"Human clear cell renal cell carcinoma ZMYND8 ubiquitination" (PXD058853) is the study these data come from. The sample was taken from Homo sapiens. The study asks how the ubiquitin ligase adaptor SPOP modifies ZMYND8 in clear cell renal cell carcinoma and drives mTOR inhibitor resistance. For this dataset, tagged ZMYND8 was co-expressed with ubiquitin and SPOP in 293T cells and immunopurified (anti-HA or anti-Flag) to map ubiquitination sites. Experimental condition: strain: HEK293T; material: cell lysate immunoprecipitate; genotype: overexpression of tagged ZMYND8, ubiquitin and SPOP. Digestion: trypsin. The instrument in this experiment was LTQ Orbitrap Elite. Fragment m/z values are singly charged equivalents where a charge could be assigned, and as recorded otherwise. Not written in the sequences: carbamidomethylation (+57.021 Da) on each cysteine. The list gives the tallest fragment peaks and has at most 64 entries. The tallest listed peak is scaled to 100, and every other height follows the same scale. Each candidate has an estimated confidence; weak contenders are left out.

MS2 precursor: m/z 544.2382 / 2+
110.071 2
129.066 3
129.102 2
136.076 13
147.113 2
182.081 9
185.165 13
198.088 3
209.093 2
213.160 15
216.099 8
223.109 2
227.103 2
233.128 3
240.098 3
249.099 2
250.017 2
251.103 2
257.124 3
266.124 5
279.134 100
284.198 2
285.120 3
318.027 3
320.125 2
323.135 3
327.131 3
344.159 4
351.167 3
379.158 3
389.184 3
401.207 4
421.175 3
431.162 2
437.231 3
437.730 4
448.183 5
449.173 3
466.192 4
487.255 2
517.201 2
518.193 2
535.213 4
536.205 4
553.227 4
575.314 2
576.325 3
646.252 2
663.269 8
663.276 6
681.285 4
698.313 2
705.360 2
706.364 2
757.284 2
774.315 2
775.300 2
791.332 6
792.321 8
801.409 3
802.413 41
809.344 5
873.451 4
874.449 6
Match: QSSYSQQPY
Match confidence: near certain
Mods: none
Chemical formula: C47H66N12O18
Theoretical neutral mass: 1086.4618 Da
Error: +0.0 ppm
Protein's organism: Homo sapiens
Peptide ends: one end was not made by the enzyme
Assignments: 136.08: imm Y, 182.08: y1, 198.09: b2-H2O, 216.10: b2, 223.11: int SY-CO, 251.10: int SY, 257.12: int QQ, 279.13: y2, 285.12: b3-H2O, 344.16: int SQQ, 389.18: y3-H2O, 448.18: b4-H2O, 466.19: b4, 535.21: b5-H2O, 553.23: b5, 663.28: b6-H2O, 681.29: b6, 791.33: b7-H2O, 792.32: b7-NH3, 809.34: b7